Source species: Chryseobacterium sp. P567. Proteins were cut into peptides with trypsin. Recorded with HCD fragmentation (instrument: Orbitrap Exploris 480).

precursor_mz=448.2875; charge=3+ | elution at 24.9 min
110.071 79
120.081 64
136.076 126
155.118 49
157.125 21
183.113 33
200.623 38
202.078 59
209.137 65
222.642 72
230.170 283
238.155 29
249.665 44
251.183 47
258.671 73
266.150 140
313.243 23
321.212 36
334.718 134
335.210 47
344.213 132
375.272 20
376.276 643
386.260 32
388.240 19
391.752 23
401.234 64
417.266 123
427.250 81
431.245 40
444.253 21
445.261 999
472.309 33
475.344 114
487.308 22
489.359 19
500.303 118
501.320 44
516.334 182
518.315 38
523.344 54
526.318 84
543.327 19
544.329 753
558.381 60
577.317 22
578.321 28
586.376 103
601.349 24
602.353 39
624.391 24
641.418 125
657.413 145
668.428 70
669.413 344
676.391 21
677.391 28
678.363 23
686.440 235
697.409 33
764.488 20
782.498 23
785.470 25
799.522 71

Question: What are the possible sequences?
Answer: [TMT6plex]-NTVIQT[Dehydrated]VK[TMT6plex] (0.90)

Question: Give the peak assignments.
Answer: b2 445.26 | b3 544.33 | y1 376.28 | y4-NH3 669.41 | cleaved tag 230.17 | y4 686.44 | a3 516.33 | b4 657.41 | y4-H2O++ 334.72 | b1 344.21 | a2 417.27 | y2 475.34 | b3-H2O 526.32 | b2-H2O 427.25 | y5 799.52 | y4-H2O 668.43 | y3 558.38 | internal T[Dehydrated]V-CO 155.12 | y4-NH3++ 335.21 | internal T[Dehydrated]V 183.11 | b5 785.47 | y5-NH3++ 391.75 | y5-NH3 782.50

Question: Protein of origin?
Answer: PKD domain-containing protein (EU348_11675, A0A411DN53, Chryseobacterium indologenes), residues 277 to 284 (other genes whose proteins hold it: 1).

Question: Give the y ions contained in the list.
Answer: y1, y2, y3, y4 and y5.

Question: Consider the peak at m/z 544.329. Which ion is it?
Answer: The peak at m/z 544.329 is b3: the first 3 residues (NTV), charge 1+.

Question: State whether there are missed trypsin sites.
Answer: None present.